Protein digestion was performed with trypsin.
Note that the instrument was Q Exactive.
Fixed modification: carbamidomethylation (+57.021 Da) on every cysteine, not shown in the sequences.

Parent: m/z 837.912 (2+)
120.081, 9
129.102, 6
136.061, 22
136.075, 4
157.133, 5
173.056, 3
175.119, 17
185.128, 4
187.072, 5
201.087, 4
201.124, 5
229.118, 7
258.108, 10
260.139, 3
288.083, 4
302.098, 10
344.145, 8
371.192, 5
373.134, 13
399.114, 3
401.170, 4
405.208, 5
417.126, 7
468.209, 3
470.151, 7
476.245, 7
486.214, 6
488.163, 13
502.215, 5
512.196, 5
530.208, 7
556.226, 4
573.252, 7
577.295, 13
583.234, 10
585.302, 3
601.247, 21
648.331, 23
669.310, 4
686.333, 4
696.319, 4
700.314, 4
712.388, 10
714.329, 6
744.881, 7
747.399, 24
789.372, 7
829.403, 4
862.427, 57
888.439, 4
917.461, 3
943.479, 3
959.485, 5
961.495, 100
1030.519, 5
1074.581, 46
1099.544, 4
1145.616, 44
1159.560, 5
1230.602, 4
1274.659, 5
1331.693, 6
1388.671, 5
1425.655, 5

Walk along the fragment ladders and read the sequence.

The precursor ion (m/z 837.912, charge 2+) has a neutral mass of 1673.809 Da.

From the C-terminus, the y series, with water plus one proton (19.018) as its origin:
y1 175.119: +156.101 = R
y3 405.208: +230.089 = possibly E + T, or M + V
y4 476.245: +71.037 = A
y5 577.295: +101.050 = T
y6 648.331: +71.036 = A
y7 747.399: +99.068 = V
y8 862.427: +115.028 = D
y9 961.495: +99.068 = V
y10 1074.581: +113.086 = L/I
y11 1145.616: +71.035 = A
y12 1274.659: +129.043 = E
From the end of the y ladder to the whole peptide (MH+): 400.16 = a gap, not read here

b-ion series, N-terminus onward, starting at 1.007 (a proton):
b2 229.118: +228.111 = possibly D + L/I, or E + V, or M + P
b3 344.145: +115.027 = D
b4 401.170: +57.025 = G
b5 530.208: +129.038 = E
b6 601.247: +71.039 = A
b7 714.329: +113.082 = L/I

Partial sequence: [228.111 Da]DGEALVDVATA[230.089 Da]R. L = Leu or Ile.

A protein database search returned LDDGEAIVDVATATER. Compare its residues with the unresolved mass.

LD accounts for the 228.111 gap (calc. 228.111).
TE accounts for the 230.089 gap (calc. 230.090).
Whole peptide: calculated 1673.811 Da, measured 1673.809.

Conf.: confident
Assigned peaks: 175.119 (y1), 405.208 (y3), 476.245 (y4), 577.295 (y5), 648.331 (y6), 747.399 (y7), 862.427 (y8), 961.495 (y9), 1074.581 (y10), 1145.616 (y11), 1274.659 (y12), 229.118 (b2), 344.145 (b3), 401.170 (b4), 530.208 (b5), 601.247 (b6), 714.329 (b7), 943.479 (y9-H2O), 512.196 (b5-H2O), 583.234 (b6-H2O), 696.319 (b7-H2O), 201.124 (a2), 502.215 (a5), 573.252 (a6), 686.333 (a7), 829.403 (precursor-NH3^2+), 157.133 (internal AI-CO), 173.056 (internal DG), 185.128 (internal AI), 187.072 (internal GE), 201.087 (internal EA), 258.108 (internal GEA), 288.083 (internal DDG), 302.098 (internal DGE), 371.192 (internal GEAI), 373.134 (internal DGEA), 417.126 (internal DDGE)